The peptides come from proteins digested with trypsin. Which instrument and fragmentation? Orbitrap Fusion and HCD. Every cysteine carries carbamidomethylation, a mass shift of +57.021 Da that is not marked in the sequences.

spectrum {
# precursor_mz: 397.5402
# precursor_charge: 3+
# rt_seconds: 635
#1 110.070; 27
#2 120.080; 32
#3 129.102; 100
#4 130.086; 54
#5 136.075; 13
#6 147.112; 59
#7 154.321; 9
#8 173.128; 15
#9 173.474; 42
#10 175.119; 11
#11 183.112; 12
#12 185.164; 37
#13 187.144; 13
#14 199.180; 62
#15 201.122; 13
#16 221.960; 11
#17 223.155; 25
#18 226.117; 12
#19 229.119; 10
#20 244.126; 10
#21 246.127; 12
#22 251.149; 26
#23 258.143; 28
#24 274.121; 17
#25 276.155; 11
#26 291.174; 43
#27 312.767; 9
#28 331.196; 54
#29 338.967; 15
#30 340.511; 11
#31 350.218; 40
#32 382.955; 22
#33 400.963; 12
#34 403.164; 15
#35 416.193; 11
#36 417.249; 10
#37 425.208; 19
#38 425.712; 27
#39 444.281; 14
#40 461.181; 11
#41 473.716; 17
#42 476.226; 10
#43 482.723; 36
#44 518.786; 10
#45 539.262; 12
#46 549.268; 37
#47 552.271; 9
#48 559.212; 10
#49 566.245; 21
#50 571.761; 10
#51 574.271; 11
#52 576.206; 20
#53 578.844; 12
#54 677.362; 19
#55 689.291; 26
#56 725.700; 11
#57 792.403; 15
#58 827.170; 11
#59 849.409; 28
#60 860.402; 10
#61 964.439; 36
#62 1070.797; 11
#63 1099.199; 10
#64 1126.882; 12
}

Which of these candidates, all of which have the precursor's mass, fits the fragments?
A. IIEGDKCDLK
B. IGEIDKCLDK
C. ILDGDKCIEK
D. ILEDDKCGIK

Candidate C.

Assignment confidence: 99%
Peaks accounted for: y1-H2O 129.10; a2 199.18; y1 147.11; y1-NH3 130.09; y4 549.27; y8 2+ 482.72; y8 964.44; y7 849.41; y2-H2O 258.14; y5 677.36; y7 2+ 425.21; y8-H2O 2+ 473.72; CIE internal 403.16; y9 2+ 539.26; y2 276.16; GDKC internal 461.18